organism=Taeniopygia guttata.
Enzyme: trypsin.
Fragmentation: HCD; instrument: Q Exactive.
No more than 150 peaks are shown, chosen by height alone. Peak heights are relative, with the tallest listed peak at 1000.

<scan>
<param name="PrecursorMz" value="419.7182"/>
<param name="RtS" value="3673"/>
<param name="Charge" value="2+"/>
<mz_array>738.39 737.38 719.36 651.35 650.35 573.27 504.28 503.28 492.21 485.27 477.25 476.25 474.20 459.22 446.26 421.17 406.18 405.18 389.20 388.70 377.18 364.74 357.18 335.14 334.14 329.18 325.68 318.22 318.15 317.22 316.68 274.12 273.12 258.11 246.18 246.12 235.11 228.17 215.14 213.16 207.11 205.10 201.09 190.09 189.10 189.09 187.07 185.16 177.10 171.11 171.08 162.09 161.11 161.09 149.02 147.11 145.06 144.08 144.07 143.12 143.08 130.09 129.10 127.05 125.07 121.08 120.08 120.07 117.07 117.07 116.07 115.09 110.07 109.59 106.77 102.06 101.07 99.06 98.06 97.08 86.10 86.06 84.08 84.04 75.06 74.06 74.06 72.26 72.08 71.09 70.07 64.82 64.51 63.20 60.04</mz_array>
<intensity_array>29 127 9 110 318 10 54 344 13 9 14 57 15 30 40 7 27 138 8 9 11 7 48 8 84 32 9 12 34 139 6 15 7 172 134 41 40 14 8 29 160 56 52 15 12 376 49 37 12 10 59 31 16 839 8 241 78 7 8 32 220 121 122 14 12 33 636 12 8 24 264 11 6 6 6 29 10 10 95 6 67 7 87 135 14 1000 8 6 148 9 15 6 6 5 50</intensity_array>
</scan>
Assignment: TSFGEAVK
Confidence: 0.99
Could also be: n/a
Mods: none | Elemental formula: C37H59N9O13 | Monoisotopic mass: 837.4232 Da | Backbone bonds with an ion: 7 of 7
Interpreted peaks:
y1 147.11
y2 246.18
y3 317.22
y4 446.26
y5 503.28
y6 650.35
y6^2 325.68
y7 737.38
b2 189.09
y1-18 129.10
y1-17 130.09
y2-18 228.17
y5-18 485.27
y6-18^2 316.68
b2-18 171.08
b3-18 318.15
a1 74.06
a2 161.09
internal AV-28 143.12
internal AV 171.11
internal FG-28 177.10
internal GE 187.07
internal EA 201.09
internal FG 205.10
internal SF-28 207.11
internal SF 235.11
internal GEA 258.11
internal FGE 334.14
internal GEAV 357.18
internal FGEA 405.18
internal SFGE 421.17
immonium S 60.04
immonium V 72.08
immonium E-18 84.04
immonium K-17 84.08
immonium E 102.06
immonium F 120.08
a1+i 75.06
immonium F+i 121.08
a2+i 162.09
b2+i 190.09
y3+i 318.22
internal FGEA+i 406.18
y5+i 504.28
y6+i 651.35
y7+i 738.39